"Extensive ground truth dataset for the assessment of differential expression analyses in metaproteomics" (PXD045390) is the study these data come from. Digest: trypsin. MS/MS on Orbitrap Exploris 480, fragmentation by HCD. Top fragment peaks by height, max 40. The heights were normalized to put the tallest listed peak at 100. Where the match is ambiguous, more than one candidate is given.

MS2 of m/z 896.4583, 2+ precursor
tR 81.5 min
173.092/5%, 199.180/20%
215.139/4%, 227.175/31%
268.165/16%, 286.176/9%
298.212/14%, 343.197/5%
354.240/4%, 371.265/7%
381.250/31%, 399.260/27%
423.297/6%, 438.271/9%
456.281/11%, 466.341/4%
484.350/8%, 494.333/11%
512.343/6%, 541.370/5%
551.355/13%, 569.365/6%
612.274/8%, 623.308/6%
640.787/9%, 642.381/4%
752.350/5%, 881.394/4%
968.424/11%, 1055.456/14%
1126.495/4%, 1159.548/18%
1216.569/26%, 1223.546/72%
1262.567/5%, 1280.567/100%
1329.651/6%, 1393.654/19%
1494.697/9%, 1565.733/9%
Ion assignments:
- 623.308: y5
- 752.350: y6 +E
- 881.394: y7 +E
- 968.424: y8 +S
- 1055.456: y9 +S
- 1126.495: y10 +A
- 1223.546: y11 +P
- 612.274: y11(2+)
- 1280.567: y12 +G
- 640.787: y12(2+)
- 1393.654: y13 +L
- 1494.697: y14 +T
- 1565.733: y15 +A
- 227.175: b2 +IL
- 298.212: b3 +A
- 399.260: b4 +T
- 512.343: b5 +L
- 569.365: b6 +G
- 1159.548: y11-CH4SO
- 1216.569: y12-CH4SO
- 1262.567: y12-H2O
- 1329.651: y13-CH4SO
- 381.250: b4-H2O
- 494.333: b5-H2O
- 551.355: b6-H2O
- 199.180: a2
- 371.265: a4
- 484.350: a5
- 541.370: a6
- 173.092: AT internal
- 215.139: TL internal
- 268.165: LGP internal
- 286.176: LAT internal
- 343.197: ATLG internal
Best hit: ILATLGPASSEESM[Oxidation]IEK
Conf.: almost certain, 99%
PTMs: oxidation on M14; Elemental formula: C76H130N18O29S; Precursor mass error: +2.7 ppm; Cleavages seen: 11 of 16; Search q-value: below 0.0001; Order taken from the database: S13-K17